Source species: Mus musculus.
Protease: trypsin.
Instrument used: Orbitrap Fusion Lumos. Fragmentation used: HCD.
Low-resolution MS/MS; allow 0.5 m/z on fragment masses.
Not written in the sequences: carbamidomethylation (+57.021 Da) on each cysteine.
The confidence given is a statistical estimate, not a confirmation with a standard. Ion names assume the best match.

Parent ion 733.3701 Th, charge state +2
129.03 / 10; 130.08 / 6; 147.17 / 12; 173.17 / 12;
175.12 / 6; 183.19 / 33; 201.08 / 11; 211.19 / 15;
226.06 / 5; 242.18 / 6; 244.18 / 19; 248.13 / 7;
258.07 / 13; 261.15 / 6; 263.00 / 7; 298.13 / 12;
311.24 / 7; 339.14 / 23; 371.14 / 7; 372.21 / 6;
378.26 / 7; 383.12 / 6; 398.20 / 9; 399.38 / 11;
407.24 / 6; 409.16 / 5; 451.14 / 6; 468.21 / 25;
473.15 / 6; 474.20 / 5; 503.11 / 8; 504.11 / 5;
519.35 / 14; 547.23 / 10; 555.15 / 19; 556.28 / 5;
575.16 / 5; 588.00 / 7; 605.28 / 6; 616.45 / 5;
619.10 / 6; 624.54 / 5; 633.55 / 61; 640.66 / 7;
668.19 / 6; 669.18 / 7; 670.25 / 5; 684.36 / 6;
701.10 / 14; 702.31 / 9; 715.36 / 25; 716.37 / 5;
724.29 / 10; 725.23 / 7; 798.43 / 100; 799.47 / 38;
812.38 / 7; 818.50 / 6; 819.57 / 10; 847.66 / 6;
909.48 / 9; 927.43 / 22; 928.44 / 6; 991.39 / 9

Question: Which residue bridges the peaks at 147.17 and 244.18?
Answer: The peaks are 97.01 apart, matching proline (P) with residue mass 97.05.

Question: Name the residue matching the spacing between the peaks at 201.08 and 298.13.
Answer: The gap is 97.05, which matches proline (P), residue mass 97.05.

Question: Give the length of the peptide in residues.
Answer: It has 13 residues.

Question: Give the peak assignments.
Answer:
- 147.17: y1
- 244.18: y2
- 798.43: y7
- 927.43: y8
- 633.55: y11++
- 201.08: b2
- 298.13: b3
- 668.19: b6
- 129.03: y1-H2O
- 226.06: y2-H2O
- 684.36: y6-NH3
- 909.48: y8-H2O
- 519.35: y9-H2O++
- 183.19: b2-H2O
- 173.17: a2
- 724.29: prec-H2O++
- 799.47: y7 isotope
- 928.44: y8 isotope

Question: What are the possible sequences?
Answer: AEPIQEPPTCVPK
Match probability: 99%

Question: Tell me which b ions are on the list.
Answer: b2, b3 and b6.

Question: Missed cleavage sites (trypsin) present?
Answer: No site was missed.